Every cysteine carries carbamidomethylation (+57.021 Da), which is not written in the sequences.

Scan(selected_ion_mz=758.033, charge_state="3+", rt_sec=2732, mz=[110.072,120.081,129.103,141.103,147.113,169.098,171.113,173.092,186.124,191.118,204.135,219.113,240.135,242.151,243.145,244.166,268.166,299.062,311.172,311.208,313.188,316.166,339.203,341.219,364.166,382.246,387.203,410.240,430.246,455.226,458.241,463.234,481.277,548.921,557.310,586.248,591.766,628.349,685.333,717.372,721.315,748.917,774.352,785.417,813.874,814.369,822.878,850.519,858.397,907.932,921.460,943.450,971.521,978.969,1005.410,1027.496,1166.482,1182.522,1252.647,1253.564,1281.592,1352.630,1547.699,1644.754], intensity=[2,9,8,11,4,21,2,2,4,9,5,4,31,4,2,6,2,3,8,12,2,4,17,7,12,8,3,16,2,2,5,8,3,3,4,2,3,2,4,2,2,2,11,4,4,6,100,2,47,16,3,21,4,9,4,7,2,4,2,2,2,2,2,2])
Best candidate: AFPAAVAPPAGRPETTCDVCGK 99%
PTMs: only the fixed ones
Share of listed intensity explained: 81%
Backbone bonds with an ion: 12 of 21
Taxon: Homo sapiens
Residues the ladder does not order: A1-F2, P9-R12, P13-D18
Peak identities: 120.08 = imm F, 129.10 = y1-H2O+, 141.10 = int. PA-CO, 147.11 = y1+, 169.10 = int. PA, 171.11 = int. AV, 186.12 = y2-H2O+, 191.12 = a2+, 204.14 = y2+, 219.11 = b2+, 240.14 = int. PAA, 242.15 = int. AAV, 268.17 = int. VAP, 313.19 = int. AAVA, 316.17 = b3+, 339.20 = int. PAAV, 364.17 = y3+, 387.20 = b4+, 410.24 = int. PAAVA, 430.25 = a5+, 458.24 = b5+, 463.23 = y4+, 557.31 = b6+, 628.35 = b7+, 685.33 = y20+++, 774.35 = y14++, 813.87 = y15-H2O++, 814.37 = y15-NH3++, 822.88 = y15++, 858.40 = y16++, 907.93 = y17++, 943.45 = y18++, 978.97 = y19++, 1027.50 = y20++, 1166.48 = y10+, 1547.70 = y14+, 1644.75 = y15+

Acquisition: Organism: Homo sapiens. Recorded for this sample: material: bladder tissue; method: LC-MS/MS, Q Exactive HF. Method used for fragmentation: HCD.